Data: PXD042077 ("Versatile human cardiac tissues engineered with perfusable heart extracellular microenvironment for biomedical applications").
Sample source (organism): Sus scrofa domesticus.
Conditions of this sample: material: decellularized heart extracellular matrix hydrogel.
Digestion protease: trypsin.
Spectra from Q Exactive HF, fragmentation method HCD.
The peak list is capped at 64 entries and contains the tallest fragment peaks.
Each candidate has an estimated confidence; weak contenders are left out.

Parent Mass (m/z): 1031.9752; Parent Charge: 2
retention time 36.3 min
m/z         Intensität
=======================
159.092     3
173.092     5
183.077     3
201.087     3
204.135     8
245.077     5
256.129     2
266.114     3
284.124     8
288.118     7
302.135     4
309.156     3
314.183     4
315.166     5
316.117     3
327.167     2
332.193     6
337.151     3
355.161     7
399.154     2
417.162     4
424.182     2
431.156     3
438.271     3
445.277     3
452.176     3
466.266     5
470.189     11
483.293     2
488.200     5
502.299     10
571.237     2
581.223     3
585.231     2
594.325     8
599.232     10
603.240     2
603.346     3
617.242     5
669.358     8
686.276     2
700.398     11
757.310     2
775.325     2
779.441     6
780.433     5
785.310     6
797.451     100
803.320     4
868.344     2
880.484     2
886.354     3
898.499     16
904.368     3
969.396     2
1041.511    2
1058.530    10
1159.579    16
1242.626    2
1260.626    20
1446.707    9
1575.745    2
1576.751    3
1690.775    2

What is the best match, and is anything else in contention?
EATADEWTTC(+57.02)TPPTGLQGK
P(correct): 0.99

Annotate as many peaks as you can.
immonium W at 159.092, a(2) at 173.092, b(2)-H2O at 183.077, b(2) at 201.087, y(2) at 204.135, DE internal at 245.077, PTG internal at 256.129, b(3)-H2O at 284.124, TAD internal at 288.118, b(3) at 302.135, y(3)-H2O at 314.183, y(3)-NH3 at 315.166, ADE internal at 316.117, y(3) at 332.193, b(4)-H2O at 355.161, TADE internal at 417.162, DEW internal at 431.156, y(4) at 445.277, PPTGL internal at 466.266, b(5)-H2O at 470.189, b(5) at 488.200, y(5) at 502.299, PPTGLQ internal at 594.325, b(6)-H2O at 599.232, y(6) at 603.346, b(6) at 617.242, y(7) at 700.398, a(7) at 775.325, y(8)-H2O at 779.441, y(8)-NH3 at 780.433, b(7)-H2O at 785.310, y(8) at 797.451, b(7) at 803.320, y(9)-H2O at 880.484, b(8)-H2O at 886.354, y(9) at 898.499, b(8) at 904.368, y(10)-NH3 at 1041.511, y(10) at 1058.530, y(11) at 1159.579, y(12)-H2O at 1242.626, y(12) at 1260.626, y(13) at 1446.707, y(14) at 1575.745, y(14) isotope at 1576.751, y(15) at 1690.775

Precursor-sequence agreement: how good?
Calculation gives m/z 1031.9729, hence an error of +2.2 ppm.

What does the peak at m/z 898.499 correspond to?
The m/z 898.499 peak is y(9), meaning the last 9 residues (TPPTGLQGK), charge 1+.

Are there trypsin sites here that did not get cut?
No missed cleavages.